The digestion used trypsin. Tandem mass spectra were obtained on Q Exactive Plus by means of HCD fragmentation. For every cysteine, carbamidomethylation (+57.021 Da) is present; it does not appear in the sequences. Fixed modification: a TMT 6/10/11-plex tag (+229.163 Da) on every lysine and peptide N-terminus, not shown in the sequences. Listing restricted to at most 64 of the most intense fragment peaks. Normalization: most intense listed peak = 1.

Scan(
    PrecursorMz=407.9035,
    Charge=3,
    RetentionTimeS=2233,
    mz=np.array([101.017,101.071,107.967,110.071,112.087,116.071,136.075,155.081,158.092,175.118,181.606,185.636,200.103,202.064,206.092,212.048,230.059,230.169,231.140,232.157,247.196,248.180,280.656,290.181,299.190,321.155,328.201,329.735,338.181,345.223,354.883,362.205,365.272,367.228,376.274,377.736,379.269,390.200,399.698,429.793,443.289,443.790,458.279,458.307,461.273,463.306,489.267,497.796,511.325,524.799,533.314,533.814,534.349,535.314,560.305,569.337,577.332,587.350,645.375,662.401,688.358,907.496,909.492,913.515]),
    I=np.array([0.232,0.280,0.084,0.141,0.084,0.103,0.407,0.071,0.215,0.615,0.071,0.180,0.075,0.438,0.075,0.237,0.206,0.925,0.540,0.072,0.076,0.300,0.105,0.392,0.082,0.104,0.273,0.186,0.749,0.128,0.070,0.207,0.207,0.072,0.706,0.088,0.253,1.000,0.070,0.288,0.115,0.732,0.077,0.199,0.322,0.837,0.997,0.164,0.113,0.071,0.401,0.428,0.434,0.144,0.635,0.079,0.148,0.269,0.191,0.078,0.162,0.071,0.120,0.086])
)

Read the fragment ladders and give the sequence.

The 3+ precursor at m/z 407.9035 corresponds to a neutral mass of 1220.689 Da.

y series, C-terminal residue first, counted from water plus a proton (19.018):
y1 376.274: +357.256 = K(+229.16)
y2 463.306: +87.032 = S
y4 662.401: +199.095 = a gap consistent with A + Q
How far from the last y ion to MH+? 559.29 = an unresolved gap

The b series goes from the N-terminus, and its starting value is a proton (1.007):
b1 390.200: +389.193 = C(+57.02) with the terminal +229.16
b2 489.267: +99.067 = V
b3 560.305: +71.038 = A
b4 688.358: +128.053 = Q
Gap from the last b ion to MH+ - H2O: 515.33 = an unresolved gap

Across the two ladders, b 688.358 to the complement of y 463.306: 71.04 = A

Peptide match CVAQASK; calc. mass 1220.695 Da.

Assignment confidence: 0.99
Marked peaks: 376.274 -> y1+ +K | 463.306 -> y2+ +S | 232.157 -> y2++ | 662.401 -> y4+ +QA | 390.200 -> b1+ +C | 489.267 -> b2+ +V | 560.305 -> b3+ +A | 688.358 -> b4+ +Q | 645.375 -> y4-NH3+ | 362.205 -> a1+ | 461.273 -> a2+ | 101.071 -> imm Q | 230.169 -> tag ion